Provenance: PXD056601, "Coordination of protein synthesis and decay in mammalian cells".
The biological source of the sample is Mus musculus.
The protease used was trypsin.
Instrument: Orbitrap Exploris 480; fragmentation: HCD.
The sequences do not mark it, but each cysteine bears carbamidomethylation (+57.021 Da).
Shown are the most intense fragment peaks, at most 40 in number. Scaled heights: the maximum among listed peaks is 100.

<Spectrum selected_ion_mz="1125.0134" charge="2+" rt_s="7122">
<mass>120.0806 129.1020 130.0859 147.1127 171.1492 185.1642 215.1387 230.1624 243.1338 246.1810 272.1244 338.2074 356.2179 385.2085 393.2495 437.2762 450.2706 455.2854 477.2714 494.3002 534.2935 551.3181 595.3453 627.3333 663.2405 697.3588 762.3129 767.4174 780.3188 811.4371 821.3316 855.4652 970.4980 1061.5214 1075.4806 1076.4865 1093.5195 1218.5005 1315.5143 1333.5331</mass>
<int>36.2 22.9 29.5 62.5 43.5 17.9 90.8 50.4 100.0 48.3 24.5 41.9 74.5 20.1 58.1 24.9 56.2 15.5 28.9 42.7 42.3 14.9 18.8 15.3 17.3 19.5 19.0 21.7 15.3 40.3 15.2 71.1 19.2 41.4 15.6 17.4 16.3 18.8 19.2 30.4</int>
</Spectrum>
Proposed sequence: none found